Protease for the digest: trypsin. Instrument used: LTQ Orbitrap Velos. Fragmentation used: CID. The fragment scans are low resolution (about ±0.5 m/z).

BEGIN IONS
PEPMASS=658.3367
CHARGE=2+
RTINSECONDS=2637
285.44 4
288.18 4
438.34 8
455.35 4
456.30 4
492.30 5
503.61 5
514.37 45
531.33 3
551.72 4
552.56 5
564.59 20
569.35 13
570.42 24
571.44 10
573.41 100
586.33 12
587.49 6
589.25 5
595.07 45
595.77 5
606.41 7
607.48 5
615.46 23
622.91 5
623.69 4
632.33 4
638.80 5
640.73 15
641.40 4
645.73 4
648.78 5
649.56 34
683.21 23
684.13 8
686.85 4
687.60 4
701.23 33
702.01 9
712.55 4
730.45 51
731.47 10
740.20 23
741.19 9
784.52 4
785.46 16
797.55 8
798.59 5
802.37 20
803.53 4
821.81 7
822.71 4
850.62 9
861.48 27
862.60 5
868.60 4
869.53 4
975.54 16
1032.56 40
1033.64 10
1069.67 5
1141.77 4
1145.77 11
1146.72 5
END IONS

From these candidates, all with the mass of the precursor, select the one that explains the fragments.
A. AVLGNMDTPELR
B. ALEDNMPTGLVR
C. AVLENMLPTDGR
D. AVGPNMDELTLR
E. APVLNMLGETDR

A (AVLGNMDTPELR). The counts of b and y ions that match are 15 for A, 2 for B, 6 for C, 6 for D and 3 for E.

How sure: firm, 99%
Fragment matches: 288.18 y2, 438.34 b5-17, 455.35 b5, 514.37 y4, 564.59 y10-18^2, 569.35 b6-17, 573.41 y10^2, 586.33 b6, 615.46 y5, 622.91 y11^2, 649.56 p-18^2, 701.23 b7, 730.45 y6, 731.47 y6 isotope, 784.52 b8-18, 785.46 b8-17, 802.37 b8, 803.53 b8 isotope, 861.48 y7, 862.60 y7 isotope, 975.54 y8, 1032.56 y9, 1033.64 y9 isotope, 1141.77 b11, 1145.77 y10, 1146.72 y10 isotope